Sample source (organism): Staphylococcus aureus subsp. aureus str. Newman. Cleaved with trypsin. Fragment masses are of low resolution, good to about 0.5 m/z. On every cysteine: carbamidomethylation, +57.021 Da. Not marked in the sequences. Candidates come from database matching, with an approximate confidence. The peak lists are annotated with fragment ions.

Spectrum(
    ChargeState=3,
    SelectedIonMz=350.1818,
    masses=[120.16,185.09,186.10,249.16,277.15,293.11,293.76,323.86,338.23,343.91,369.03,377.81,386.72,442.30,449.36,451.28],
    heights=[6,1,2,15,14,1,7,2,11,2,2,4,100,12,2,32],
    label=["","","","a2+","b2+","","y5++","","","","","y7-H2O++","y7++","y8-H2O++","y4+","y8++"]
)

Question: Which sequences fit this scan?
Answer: FEGEHGAK(+8)R(+10)
Match confidence: very high

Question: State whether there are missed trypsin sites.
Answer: No.

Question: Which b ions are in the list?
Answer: b2.

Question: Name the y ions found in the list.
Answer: y4, y5, y7 and y8.

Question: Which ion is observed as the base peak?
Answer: For m/z 386.72, the assignment is y7++: the last 7 residues (GEHGAKR), charge 2+.